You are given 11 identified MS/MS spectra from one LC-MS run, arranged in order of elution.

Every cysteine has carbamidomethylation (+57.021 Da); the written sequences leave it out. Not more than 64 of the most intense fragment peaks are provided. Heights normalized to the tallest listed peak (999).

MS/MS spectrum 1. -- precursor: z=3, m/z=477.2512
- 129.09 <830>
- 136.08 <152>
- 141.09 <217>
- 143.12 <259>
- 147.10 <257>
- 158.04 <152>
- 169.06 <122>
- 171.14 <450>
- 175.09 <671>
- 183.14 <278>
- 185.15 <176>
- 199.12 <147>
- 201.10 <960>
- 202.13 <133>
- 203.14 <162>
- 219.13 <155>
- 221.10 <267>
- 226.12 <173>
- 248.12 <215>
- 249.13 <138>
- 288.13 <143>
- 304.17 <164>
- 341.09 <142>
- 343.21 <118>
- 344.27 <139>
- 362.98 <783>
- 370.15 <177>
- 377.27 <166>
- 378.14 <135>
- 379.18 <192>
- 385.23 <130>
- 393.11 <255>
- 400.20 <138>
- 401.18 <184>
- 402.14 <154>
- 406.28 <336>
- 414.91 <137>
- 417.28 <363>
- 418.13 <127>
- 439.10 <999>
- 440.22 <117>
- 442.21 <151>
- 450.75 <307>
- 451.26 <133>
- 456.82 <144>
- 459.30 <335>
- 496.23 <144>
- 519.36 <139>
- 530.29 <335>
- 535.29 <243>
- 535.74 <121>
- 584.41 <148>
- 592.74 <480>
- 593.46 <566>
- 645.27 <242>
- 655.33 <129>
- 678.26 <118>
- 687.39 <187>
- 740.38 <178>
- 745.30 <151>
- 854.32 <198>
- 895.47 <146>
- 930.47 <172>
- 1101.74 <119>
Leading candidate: DIDRERDLLER (99%)
Assignments:
158.04 → y1-NH3
175.09 → y1
201.10 → a2
304.17 → y2
344.27 → b3
362.98 → y8(3+)
393.11 → b6(2+)
400.20 → y3-NH3
401.18 → y6(2+)
417.28 → y3
418.13 → y3 13C
439.10 → y10(3+)
450.75 → b7(2+)
530.29 → y4
645.27 → y5
930.47 → y7

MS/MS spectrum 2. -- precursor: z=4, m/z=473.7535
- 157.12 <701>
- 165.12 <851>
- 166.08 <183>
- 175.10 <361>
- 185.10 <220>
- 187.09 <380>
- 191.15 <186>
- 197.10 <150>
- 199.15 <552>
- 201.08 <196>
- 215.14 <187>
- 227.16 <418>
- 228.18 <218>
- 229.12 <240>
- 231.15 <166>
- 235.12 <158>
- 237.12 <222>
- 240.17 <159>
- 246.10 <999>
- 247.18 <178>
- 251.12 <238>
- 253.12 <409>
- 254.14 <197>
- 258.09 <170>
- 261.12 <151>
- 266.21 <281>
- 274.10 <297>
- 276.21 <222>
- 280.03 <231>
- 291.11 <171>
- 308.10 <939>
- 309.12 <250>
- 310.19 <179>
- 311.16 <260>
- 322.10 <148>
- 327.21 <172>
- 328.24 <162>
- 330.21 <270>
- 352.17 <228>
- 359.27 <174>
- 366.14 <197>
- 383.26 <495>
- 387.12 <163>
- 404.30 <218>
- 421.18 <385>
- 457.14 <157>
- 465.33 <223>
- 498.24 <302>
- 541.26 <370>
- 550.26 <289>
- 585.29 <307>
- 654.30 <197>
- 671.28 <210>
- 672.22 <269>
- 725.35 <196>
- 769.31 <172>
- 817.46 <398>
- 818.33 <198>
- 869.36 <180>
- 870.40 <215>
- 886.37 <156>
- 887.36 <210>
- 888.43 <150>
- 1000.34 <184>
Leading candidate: ALIHDVPEEYAIHKEK (99%)
Assignments:
157.12 → a2
185.10 → b2
258.09 → y2-H2O
276.21 → y2
383.26 → y9(3+)
404.30 → y3
541.26 → y4
550.26 → b5
654.30 → y5
672.22 → y11(2+)
725.35 → y6
870.40 → y7-H2O

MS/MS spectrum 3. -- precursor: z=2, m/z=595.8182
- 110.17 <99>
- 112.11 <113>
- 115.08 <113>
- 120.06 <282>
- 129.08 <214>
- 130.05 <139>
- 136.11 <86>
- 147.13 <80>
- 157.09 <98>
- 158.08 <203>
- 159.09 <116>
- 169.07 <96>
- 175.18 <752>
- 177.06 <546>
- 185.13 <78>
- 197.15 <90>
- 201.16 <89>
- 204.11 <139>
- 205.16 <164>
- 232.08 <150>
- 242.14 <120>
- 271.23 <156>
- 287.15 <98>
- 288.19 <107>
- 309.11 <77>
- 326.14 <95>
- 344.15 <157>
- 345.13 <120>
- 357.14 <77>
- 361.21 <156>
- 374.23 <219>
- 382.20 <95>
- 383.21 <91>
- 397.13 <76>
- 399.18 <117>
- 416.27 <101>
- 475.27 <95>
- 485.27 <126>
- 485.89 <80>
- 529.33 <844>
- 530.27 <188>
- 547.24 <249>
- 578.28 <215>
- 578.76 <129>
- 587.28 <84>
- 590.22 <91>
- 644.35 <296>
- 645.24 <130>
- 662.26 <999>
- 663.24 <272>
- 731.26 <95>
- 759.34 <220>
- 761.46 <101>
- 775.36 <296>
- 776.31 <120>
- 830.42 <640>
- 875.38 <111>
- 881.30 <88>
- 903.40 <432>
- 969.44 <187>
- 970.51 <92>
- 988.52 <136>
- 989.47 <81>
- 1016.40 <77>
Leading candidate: GFRADDIQIR (99%)
Assignments:
120.06 → F immonium
157.09 → y1-H2O
158.08 → y1-NH3
175.18 → y1
177.06 → a2
205.16 → b2
288.19 → y2
344.15 → b3-NH3
361.21 → b3
399.18 → y3-NH3
416.27 → y3
529.33 → y4
547.24 → b5
644.35 → y5
662.26 → b6
663.24 → b6 13C
759.34 → y6
775.36 → b7
776.31 → b7 13C
830.42 → y7
875.38 → a8
903.40 → b8
988.52 → a9
1016.40 → b9

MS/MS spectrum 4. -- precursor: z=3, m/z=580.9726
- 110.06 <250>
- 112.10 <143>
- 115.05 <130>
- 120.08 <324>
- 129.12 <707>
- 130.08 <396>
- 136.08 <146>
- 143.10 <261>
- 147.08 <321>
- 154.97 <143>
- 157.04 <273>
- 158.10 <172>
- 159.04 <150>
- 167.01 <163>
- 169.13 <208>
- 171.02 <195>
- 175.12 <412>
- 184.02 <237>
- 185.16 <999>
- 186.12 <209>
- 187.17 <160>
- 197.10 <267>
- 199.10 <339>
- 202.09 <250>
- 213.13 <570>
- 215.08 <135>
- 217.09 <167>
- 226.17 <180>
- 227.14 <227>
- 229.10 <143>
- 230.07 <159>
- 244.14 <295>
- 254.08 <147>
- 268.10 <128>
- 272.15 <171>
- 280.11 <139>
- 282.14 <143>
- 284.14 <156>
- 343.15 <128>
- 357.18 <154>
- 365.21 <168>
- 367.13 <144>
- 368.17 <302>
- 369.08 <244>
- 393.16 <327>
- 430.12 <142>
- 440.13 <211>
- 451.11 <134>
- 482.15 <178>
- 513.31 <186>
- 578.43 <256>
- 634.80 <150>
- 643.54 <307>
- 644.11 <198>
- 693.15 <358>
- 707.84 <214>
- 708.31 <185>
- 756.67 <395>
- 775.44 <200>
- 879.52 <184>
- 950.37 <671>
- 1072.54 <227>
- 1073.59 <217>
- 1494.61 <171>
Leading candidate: NDPEGRPTVFDRLPK (99%)
Assignments:
120.08 → F immonium
129.12 → y1-H2O
147.08 → y1
202.09 → a2
226.17 → y2-H2O
227.14 → y2-NH3
230.07 → b2
244.14 → y2
357.18 → y3
513.31 → y4 or b5
643.54 → y11(2+)
693.15 → b12(2+)
707.84 → y12(2+)
756.67 → y13(2+)
775.44 → y6
1072.54 → y9

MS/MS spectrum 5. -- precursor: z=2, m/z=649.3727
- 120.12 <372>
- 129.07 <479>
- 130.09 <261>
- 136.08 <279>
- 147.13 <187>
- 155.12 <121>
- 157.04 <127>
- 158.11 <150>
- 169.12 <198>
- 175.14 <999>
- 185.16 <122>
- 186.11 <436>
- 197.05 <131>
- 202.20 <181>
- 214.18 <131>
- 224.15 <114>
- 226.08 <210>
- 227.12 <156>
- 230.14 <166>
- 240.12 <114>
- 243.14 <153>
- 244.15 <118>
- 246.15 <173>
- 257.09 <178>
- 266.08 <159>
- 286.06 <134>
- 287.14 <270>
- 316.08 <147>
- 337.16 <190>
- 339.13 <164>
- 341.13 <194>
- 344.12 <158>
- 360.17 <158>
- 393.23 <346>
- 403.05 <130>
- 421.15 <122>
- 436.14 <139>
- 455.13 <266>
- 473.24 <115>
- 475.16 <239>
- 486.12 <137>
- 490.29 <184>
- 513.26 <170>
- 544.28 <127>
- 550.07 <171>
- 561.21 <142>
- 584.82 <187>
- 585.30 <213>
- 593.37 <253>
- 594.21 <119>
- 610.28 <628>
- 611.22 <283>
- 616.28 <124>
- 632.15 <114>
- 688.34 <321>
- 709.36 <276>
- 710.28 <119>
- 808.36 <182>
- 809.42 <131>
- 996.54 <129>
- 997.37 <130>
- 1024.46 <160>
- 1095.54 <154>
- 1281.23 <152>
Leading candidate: EGFRVVPPAAVR (99%)
Assignments:
120.12 → F immonium
157.04 → y1-H2O
158.11 → y1-NH3
169.12 → b2-H2O
175.14 → y1
257.09 → y2-NH3
316.08 → b3-H2O
393.23 → b7(2+)
473.24 → b4-NH3
490.29 → b4
513.26 → y5
561.21 → a5
584.82 → y11(2+)
593.37 → y6-NH3
594.21 → y6-NH3 13C
610.28 → y6
611.22 → y6 13C
688.34 → b6
709.36 → y7
710.28 → y7 13C
808.36 → y8
1024.46 → b10

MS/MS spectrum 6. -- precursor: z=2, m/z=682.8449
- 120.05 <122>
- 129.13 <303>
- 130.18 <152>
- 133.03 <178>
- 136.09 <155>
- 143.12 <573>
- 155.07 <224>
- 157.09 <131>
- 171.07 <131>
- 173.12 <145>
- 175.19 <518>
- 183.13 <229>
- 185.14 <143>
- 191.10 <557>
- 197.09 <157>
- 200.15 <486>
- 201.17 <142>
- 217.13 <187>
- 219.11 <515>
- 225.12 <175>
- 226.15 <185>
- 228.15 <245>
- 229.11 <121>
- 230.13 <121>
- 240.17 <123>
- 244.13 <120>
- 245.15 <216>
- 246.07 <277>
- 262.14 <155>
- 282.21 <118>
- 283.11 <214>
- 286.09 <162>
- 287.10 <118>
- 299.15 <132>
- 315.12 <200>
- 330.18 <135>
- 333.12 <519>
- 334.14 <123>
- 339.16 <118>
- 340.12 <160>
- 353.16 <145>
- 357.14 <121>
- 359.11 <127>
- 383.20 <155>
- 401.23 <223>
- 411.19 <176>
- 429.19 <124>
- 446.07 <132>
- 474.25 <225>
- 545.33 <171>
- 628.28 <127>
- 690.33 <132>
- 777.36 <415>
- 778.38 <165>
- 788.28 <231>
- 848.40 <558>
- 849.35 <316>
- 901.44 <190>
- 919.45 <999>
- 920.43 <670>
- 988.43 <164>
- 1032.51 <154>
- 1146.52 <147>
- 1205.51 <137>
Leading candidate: SMNIAASSELVSR (99%)
Assignments:
157.09 → y1-H2O
175.19 → y1
191.10 → a2
219.11 → b2
244.13 → y2-H2O
262.14 → y2
315.12 → b3-H2O
333.12 → b3
429.19 → b4-NH3
446.07 → b4
474.25 → y4
690.33 → y6
777.36 → y7
778.38 → y7 13C
848.40 → y8
849.35 → y8 13C
901.44 → y9-H2O
919.45 → y9
920.43 → y9 13C
1032.51 → y10
1146.52 → y11

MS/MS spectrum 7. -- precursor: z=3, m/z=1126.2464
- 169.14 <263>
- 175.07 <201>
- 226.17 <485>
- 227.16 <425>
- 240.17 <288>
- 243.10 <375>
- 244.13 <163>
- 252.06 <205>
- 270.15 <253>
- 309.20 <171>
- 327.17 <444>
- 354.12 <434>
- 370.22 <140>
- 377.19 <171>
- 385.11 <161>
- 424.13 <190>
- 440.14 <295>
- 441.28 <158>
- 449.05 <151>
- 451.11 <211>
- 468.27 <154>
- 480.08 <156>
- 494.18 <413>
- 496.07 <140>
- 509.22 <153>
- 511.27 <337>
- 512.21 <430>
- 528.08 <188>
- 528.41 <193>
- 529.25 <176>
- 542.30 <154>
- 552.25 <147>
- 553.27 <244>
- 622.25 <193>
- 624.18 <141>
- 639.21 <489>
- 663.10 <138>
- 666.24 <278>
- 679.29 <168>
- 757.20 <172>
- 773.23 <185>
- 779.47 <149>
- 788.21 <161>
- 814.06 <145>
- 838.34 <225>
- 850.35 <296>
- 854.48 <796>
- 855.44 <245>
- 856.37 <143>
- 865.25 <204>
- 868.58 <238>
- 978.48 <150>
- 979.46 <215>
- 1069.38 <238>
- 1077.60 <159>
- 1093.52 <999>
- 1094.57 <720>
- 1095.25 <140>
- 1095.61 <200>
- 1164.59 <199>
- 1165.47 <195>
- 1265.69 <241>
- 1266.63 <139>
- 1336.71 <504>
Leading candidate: LPEPATGIAQPTPQQPATGNAATAPAAPTQPAANR (90%)
Assignments:
175.07 → y1
511.27 → y5-NH3
528.41 → y5
666.24 → b7
779.47 → b8
850.35 → b9
854.48 → y8
855.44 → y8 13C
978.48 → b10
979.46 → y10-NH3 or y21-H2O(2+)
1093.52 → y11
1094.57 → y11 13C
1164.59 → y12
1265.69 → y13
1266.63 → y13 13C
1336.71 → y14

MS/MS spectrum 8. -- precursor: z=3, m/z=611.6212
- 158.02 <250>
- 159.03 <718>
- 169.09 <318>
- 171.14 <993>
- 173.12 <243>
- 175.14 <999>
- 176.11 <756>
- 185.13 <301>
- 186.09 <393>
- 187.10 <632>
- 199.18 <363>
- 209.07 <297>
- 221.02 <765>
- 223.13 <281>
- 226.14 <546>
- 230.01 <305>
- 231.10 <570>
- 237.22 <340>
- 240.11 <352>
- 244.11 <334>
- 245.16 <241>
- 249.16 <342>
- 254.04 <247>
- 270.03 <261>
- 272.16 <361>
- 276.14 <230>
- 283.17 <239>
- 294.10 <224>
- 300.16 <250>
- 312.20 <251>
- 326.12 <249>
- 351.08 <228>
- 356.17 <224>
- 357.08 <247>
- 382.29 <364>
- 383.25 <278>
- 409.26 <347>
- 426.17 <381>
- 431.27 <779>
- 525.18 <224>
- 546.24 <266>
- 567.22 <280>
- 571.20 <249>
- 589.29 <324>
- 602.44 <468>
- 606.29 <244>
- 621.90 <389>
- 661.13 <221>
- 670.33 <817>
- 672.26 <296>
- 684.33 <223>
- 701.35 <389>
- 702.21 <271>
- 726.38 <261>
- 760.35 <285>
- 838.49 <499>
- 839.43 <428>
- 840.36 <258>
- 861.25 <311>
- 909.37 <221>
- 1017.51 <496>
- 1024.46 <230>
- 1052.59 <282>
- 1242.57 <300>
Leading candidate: EGVTGWADTTMLHSEAK (90%)
Assignments:
159.03 → W immonium
169.09 → b2-H2O
187.10 → b2
426.17 → b5-H2O
567.22 → y10(2+)
571.20 → y5
602.44 → y11(2+)
684.33 → y6
701.35 → b7
1017.51 → y9

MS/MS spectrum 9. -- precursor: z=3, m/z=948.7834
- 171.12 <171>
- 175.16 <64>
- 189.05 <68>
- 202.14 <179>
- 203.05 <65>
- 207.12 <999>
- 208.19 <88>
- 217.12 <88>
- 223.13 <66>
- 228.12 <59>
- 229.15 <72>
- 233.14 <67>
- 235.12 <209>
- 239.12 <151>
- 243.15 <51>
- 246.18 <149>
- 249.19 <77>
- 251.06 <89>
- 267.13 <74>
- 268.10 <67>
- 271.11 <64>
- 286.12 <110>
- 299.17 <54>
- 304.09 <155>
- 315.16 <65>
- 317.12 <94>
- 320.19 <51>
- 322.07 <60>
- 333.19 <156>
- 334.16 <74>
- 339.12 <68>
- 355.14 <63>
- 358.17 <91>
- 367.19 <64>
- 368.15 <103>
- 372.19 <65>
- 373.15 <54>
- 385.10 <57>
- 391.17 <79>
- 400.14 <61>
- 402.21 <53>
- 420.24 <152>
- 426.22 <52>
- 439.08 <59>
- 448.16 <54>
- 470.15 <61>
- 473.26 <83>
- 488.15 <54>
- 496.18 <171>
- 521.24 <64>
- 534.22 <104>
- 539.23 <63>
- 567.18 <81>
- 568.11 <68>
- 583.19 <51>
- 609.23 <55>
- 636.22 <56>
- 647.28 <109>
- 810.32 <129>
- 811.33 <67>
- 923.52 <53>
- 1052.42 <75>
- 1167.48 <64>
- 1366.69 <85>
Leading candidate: AYSTDSNMLGATHEAKDLEYLNSSVK (90%)
Assignments:
207.12 → a2
217.12 → b2-H2O
228.12 → y2-H2O
229.15 → y2-NH3
235.12 → b2
246.18 → y2
304.09 → b3-H2O
315.16 → y3-H2O
322.07 → b3
333.19 → y3
402.21 → y4-H2O
420.24 → y4
534.22 → y5
647.28 → y6
810.32 → y7
811.33 → y7 13C
1052.42 → y9
1167.48 → y10
1366.69 → y12

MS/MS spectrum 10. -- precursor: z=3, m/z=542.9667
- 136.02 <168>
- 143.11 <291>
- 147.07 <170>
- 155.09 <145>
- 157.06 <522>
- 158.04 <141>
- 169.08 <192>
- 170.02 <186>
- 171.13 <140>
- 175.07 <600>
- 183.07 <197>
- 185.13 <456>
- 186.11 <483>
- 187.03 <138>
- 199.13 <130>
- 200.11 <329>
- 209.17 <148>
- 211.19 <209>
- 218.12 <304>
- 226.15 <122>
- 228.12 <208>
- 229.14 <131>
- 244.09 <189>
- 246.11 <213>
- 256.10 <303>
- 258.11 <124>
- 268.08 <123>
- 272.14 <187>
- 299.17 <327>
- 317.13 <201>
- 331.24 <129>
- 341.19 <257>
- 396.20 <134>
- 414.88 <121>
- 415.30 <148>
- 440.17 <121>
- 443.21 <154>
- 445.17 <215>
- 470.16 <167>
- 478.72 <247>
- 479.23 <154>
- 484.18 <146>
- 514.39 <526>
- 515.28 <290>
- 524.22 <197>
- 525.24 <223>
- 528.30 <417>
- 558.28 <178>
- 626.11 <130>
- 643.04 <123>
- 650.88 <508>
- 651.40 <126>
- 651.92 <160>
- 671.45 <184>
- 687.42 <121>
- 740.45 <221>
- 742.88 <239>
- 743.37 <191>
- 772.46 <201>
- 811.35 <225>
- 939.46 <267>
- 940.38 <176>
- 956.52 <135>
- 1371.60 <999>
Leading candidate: AALANMVQAAQNLRR (99%)
Assignments:
143.11 → b2
157.06 → y1-H2O
175.07 → y1
228.12 → a3
256.10 → b3
299.17 → a4
331.24 → y2
414.88 → y7(2+)
478.72 → y8(2+)
528.30 → y9(2+)
558.28 → y4
650.88 → y11(2+)
671.45 → b7
740.45 → y6-NH3
742.88 → y13(2+)
956.52 → y8
1371.60 → y12

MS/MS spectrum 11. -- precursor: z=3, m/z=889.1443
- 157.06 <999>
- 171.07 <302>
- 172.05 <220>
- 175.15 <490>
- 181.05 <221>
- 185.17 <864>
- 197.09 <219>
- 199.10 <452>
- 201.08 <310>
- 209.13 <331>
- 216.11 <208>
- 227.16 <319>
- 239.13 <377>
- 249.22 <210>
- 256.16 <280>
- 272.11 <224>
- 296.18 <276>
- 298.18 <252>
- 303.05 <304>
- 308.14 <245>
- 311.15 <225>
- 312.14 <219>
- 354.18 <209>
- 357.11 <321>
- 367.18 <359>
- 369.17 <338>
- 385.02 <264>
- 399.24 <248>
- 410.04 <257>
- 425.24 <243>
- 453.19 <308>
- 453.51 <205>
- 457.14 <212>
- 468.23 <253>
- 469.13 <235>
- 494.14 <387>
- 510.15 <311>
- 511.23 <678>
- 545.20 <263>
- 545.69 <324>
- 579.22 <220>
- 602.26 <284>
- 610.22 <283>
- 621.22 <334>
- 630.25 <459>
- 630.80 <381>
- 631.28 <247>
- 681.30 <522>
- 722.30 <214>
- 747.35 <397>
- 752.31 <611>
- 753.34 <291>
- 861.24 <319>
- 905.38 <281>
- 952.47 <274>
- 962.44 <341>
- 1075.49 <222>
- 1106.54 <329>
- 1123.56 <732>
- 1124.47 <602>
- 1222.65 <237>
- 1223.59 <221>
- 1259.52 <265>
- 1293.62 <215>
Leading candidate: AIISVHTHDDLGLAVGNSLAAVHAGAR (99%)
Assignments:
157.06 → a2 or y1-H2O
175.15 → y1
185.17 → b2
256.16 → y5(2+)
298.18 → b3
303.05 → y3
311.15 → b6(2+)
367.18 → b4-H2O
385.02 → b4
511.23 → y5
545.20 → b10(2+)
610.22 → y6
621.22 → b6
630.25 → b12(2+)
681.30 → y7
722.30 → b7 or b14(2+)
752.31 → y8
753.34 → y8 13C
952.47 → y10
1123.56 → y12
1124.47 → y12 13C
1222.65 → y13
1223.59 → y13 13C
1259.52 → b12
1293.62 → y14

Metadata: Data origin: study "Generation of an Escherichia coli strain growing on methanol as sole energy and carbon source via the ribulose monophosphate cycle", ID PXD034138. Species: Escherichia coli. Recorded for this sample: material: cells. The proteins were cleaved with trypsin. What were the spectra measured on? Orbitrap Fusion Lumos. Fragment tolerance: 0.5 m/z.